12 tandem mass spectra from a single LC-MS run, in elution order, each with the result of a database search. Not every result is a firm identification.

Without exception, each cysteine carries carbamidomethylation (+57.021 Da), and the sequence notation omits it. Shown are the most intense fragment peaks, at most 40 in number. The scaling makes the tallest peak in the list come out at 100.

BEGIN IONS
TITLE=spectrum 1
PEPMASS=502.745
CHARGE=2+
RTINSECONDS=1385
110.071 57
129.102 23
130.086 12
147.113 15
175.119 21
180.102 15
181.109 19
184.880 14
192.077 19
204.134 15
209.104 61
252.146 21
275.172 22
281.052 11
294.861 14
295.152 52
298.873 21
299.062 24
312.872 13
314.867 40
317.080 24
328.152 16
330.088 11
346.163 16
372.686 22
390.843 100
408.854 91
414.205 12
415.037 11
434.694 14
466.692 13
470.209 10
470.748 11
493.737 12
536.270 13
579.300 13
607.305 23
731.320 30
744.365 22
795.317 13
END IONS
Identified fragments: y1 = 175.119, y4 = 536.270, y5 = 607.305, y6 = 744.365, y6(2+) = 372.686, y2-NH3 = 295.152, parent-CH4SO(2+) = 470.748, parent-H2O(2+) = 493.737, Imm-H = 110.071
Putative peptide: IM[+15.9949]HASHHR
ID confidence: strong

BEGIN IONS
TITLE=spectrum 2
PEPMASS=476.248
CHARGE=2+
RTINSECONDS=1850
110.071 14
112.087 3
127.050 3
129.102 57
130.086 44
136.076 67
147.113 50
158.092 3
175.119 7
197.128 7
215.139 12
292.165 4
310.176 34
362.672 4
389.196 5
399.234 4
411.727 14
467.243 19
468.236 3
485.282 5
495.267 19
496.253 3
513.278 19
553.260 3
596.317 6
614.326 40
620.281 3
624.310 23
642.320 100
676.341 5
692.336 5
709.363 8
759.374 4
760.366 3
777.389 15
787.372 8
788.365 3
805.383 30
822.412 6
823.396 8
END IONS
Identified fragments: y1 = 147.113, y2 = 310.176, y4 = 553.260, y5 = 709.363, y6(2+) = 411.727, b3 = 399.234, b4 = 513.278, b5 = 642.320, b6 = 805.383, y1-H2O = 129.102, y1-NH3 = 130.086, y2-H2O = 292.165, y5-NH3 = 692.336, b4-H2O = 495.267, b4-NH3 = 496.253, b5-H2O = 624.310, b6-H2O = 787.372, a2 = 215.139, a4 = 485.282, a5 = 614.326, a6 = 777.389, parent-H2O(2+) = 467.243, Imm-R-NH3 = 112.087, Imm-Y = 136.076
Putative peptide: ELRNEYK
ID confidence: very strong

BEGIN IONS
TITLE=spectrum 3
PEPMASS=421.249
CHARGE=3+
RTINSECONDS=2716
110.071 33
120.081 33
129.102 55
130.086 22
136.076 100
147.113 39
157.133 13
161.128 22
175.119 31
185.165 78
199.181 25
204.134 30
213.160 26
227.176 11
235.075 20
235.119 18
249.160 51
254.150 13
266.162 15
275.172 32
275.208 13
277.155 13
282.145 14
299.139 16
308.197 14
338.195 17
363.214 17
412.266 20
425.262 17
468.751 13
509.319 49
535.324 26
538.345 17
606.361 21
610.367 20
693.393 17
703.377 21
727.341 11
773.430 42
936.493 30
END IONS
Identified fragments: y1 = 147.113, y2 = 275.208, y3 = 412.266, y4 = 509.319, y5 = 610.367, y6 = 773.430, y7 = 936.493, y7(2+) = 468.751, b2 = 213.160, y1-H2O = 129.102, y1-NH3 = 130.086, a2 = 185.165, internal LL-CO = 199.181, internal LL = 227.176, internal PH = 235.119, internal LY-CO = 249.160, internal HK = 266.162, internal LY = 277.155, internal PHK = 363.214, Imm-H = 110.071, Imm-Y = 136.076
Putative peptide: VLLYYTPHKK
ID confidence: very strong
Further peaks fit a co-eluting peptide: M[+15.9949]SAIFAGK/2 at m/z 420.72, with y2 = 204.134, b2 = 235.075, y3 = 275.172, y5 = 535.324, y6 = 606.361, y7 = 693.393

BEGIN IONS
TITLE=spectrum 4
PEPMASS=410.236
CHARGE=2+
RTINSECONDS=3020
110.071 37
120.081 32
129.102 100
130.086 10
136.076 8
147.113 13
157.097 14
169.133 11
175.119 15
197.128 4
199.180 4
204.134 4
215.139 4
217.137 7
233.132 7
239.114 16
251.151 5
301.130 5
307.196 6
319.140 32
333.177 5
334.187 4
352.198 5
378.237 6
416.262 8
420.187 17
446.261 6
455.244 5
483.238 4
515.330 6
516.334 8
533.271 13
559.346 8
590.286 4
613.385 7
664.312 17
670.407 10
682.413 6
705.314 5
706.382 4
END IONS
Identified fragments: y1 = 147.113, y2 = 204.134, y5 = 559.346, y6 = 706.382, y1-H2O = 129.102, y1-NH3 = 130.086, b2-CH4SO = 197.128, a2 = 233.132, parent-CH4SO(2+) = 378.237
Putative peptide: IM[+15.9949]ELLGK
ID confidence: moderate
Other possibilities: M[+15.9949]LILEGK - very weak; M[+15.9949]IIIGEK - very weak
Different peptides fit this precursor.

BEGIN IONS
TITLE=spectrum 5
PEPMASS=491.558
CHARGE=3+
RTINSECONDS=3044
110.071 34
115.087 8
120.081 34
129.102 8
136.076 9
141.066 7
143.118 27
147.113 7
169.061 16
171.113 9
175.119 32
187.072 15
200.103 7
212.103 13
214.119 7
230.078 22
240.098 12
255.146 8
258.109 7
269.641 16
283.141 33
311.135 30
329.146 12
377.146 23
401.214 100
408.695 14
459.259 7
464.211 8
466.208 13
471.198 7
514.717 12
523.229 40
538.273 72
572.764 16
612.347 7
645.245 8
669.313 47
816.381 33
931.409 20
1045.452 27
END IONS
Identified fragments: y1 = 175.119, y3 = 401.214, y4 = 538.273, y4(2+) = 269.641, y5 = 669.313, y6 = 816.381, y6(2+) = 408.695, y7 = 931.409, y7(2+) = 466.208, y8 = 1045.452, y8(2+) = 523.229, y9(2+) = 572.764, b2 = 187.072, b3 = 258.109, b4 = 329.146, y8-NH3(2+) = 514.717, b2-H2O = 169.061, b3-H2O = 240.098, b4-H2O = 311.135, internal AV-CO = 143.118, internal AV = 171.113, internal GAA = 200.103, internal VN = 214.119, internal ND = 230.078, internal NDF = 377.146, Imm-H = 110.071, Imm-F = 120.081
Putative peptide: EGAAVNDFMHPER
ID confidence: very strong

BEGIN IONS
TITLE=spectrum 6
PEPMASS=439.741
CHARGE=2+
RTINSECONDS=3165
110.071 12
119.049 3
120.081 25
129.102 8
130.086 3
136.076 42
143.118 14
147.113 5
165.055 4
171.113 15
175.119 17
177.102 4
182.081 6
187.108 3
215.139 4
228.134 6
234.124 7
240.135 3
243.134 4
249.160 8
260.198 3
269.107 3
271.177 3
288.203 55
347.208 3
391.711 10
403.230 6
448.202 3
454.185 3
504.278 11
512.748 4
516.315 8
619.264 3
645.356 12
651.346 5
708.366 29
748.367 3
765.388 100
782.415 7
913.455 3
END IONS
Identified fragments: y1 = 175.119, y2 = 288.203, y3 = 403.230, y4 = 504.278, y5 = 651.346, y6 = 708.366, y7 = 765.388, b2 = 171.113, b3 = 228.134, y2-NH3 = 271.177, y7-NH3 = 748.367, a2 = 143.118, Imm-F = 120.081
Putative peptide: IGGFTDIR
ID confidence: very strong
Further peaks fit a co-eluting peptide: YLEMHELVER/3 at m/z 440.22, with y4 = 516.315, y5 = 645.356, y6 = 782.415, y7 = 913.455

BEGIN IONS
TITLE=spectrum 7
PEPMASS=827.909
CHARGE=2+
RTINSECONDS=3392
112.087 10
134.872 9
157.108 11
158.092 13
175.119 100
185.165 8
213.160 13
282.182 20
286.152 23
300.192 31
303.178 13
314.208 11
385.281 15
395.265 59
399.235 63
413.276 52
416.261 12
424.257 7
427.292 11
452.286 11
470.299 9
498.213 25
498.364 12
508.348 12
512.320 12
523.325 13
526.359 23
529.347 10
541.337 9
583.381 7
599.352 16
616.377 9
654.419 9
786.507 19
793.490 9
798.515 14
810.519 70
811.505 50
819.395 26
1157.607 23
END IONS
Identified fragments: y1 = 175.119, y3 = 498.213, b11 = 1157.607, y1-H2O = 157.108, y1-NH3 = 158.092, parent-NH3(2+) = 819.395, Imm-R-NH3 = 112.087
Putative peptide: RNVNAIFGAVDYCR
ID confidence: weak

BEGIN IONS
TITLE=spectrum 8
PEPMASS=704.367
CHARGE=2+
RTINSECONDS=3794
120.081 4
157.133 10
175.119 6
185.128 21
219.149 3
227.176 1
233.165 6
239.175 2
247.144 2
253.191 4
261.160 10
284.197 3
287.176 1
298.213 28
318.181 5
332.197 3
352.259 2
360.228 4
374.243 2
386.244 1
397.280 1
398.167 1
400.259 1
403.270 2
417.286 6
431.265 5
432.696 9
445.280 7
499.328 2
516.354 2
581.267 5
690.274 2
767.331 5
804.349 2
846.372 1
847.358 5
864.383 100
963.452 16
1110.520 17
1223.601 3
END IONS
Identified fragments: y1 = 175.119, y4 = 581.267, y6 = 767.331, y7 = 864.383, y7(2+) = 432.696, y8 = 963.452, y9 = 1110.520, y10 = 1223.601, b2 = 185.128, b3 = 298.213, b4 = 445.280, y7-H2O = 846.372, y7-NH3 = 847.358, a2 = 157.133, a4 = 417.286, internal FV-CO = 219.149, internal LL = 227.176, internal LF-CO = 233.165, internal FV = 247.144, internal LF = 261.160, internal LFV = 360.228, internal LLF = 374.243, internal PGEN = 398.167, internal PGENYE = 690.274, Imm-F = 120.081
Putative peptide: ALLFVPGENYER
ID confidence: very strong

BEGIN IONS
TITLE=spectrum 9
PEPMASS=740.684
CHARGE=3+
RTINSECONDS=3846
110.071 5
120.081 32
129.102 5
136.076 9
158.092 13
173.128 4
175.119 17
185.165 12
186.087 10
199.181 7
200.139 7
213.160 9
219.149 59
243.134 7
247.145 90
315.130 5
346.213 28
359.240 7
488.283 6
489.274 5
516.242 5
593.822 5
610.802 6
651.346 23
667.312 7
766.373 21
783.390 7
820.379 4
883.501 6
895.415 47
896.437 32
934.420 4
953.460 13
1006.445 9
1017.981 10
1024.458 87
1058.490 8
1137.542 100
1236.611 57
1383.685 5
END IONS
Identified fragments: y1 = 175.119, y9(2+) = 593.822, y12(2+) = 783.390, y14(2+) = 896.437, y15(2+) = 953.460, y16(2+) = 1017.981, b2 = 186.087, b3 = 315.130, a2 = 158.092, internal EVFI = 489.274, Imm-F = 120.081, Imm-Y = 136.076
Putative peptide: NAENPEYTDRFEVFIYGR
ID confidence: strong

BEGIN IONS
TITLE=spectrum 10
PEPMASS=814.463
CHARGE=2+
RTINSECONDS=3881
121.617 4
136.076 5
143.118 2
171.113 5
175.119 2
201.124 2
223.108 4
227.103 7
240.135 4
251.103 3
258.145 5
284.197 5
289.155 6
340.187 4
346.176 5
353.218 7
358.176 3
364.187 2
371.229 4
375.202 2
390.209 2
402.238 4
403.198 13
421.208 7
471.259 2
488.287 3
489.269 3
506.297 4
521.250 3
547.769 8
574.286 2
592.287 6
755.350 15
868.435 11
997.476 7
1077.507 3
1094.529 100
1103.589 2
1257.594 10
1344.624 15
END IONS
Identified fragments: y1 = 175.119, y9 = 1103.589, b3 = 284.197
Putative peptide: LAVIQSQIVMEQIR
ID confidence: weak
Further peaks fit a co-eluting peptide: LGISYPEIYAMQSR/2 at m/z 814.41, with b2 = 171.113, b4 = 371.229, y3 = 390.209, y4 = 521.250, y5 = 592.287, y6 = 755.350, y7 = 868.435, y8 = 997.476, y9 = 1094.529, y10 = 1257.594, y11 = 1344.624

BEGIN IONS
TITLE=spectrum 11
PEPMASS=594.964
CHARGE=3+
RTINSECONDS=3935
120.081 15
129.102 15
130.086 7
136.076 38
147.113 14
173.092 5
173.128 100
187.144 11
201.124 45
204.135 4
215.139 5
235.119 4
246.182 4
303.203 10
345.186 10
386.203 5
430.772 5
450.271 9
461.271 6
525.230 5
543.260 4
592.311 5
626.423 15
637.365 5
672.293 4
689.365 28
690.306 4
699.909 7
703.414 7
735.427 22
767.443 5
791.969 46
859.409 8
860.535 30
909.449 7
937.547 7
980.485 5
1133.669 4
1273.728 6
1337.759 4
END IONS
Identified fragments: y1 = 147.113, y2 = 246.182, y4 = 461.271, y5 = 592.311, y6 = 689.365, y6(2+) = 345.186, y8 = 909.449, y9 = 980.485, b7 = 690.306, y1-H2O = 129.102, y1-NH3 = 130.086, b6-H2O = 525.230, b7-H2O = 672.293, a2 = 173.092, internal PMTNV = 543.260, Imm-F = 120.081, Imm-Y = 136.076
Putative peptide: EAVADGFLAGYPMTNVK
ID confidence: very strong

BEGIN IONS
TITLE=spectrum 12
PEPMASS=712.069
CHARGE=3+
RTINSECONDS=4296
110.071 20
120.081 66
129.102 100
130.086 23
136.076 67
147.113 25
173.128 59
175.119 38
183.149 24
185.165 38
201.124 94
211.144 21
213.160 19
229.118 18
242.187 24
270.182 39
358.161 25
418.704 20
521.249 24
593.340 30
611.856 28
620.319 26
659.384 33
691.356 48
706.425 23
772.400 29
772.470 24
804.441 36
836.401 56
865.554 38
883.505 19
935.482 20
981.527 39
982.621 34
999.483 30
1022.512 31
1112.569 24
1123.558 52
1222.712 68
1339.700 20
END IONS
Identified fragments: y1 = 175.119, y6 = 659.384, y7 = 772.470, b6 = 593.340, b7 = 706.425, Imm-H = 110.071
Putative peptide: HGTLALITEDTPIIALATQR
ID confidence: strong

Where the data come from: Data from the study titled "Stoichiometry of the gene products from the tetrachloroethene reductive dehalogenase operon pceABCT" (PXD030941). organism=Dehalobacter restrictus. Digest: trypsin. Run on Orbitrap Exploris 480, fragmented with HCD.